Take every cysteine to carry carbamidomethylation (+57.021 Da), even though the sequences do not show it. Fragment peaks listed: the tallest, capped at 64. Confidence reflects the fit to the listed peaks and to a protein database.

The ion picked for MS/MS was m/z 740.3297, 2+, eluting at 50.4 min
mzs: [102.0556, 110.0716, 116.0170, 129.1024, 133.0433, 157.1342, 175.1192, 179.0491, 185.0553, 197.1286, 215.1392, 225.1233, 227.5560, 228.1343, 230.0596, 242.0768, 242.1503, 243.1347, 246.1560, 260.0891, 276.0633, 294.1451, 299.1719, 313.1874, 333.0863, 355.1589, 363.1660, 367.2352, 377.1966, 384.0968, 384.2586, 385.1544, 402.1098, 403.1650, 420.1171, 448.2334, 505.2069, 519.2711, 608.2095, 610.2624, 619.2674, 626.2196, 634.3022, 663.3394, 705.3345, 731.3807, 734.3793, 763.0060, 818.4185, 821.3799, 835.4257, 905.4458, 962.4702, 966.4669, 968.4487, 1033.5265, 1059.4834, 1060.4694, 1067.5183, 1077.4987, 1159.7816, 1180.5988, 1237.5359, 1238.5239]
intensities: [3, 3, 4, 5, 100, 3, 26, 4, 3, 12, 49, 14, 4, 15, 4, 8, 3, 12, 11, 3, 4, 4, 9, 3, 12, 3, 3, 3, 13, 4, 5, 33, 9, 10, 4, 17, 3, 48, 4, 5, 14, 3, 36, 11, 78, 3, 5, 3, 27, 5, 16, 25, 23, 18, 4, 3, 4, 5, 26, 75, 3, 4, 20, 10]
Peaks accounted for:
175.1192  y1 +R
246.1560  y2 +A
377.1966  y3 +M
448.2334  y4 +A
519.2711  y5 +A
634.3022  y6 +D
705.3345  y7 +A
818.4185  y8 +I
905.4458  y9 +S
962.4702  y10 +G
1077.4987  y11 +D
1237.5359  y12 +C
619.2674  y12 2+
243.1347  b2 +EL
403.1650  b3 +C
1059.4834  y11-H2O
1060.4694  y11-NH3
610.2624  y12-H2O 2+
225.1233  b2-H2O
385.1544  b3-H2O
102.0556  a1
215.1392  a2
242.0768  internal DGS-H2O
260.0891  internal DGS
276.0633  internal CD
333.0863  internal CDG
420.1171  internal CDGS
133.0433  C(cam) immonium
Best hit: ELCDGSIADAAMAR (99%)
PTMs: only the fixed ones; Calculated monoisotopic mass: 1478.6494 Da; Precursor error: -3.1 ppm; Share of listed intensity explained: 75%; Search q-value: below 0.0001; Protein match: Aminopyrimidine aminohydrolase (Pden_3673, A1B896); Protein positions: 28-41; Measured neutral mass: 1478.645 Da; Order not shown by the fragments: E1-L2

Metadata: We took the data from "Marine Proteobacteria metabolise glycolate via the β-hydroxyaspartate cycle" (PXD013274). Taxon: Paracoccus denitrificans PD1222. Experimental condition: strain: PD1222; material: cells; time: mid-exponential phase; extract: SDS lysate, tryptic peptides (SP3). Digestion was done with trypsin. Run on Q Exactive.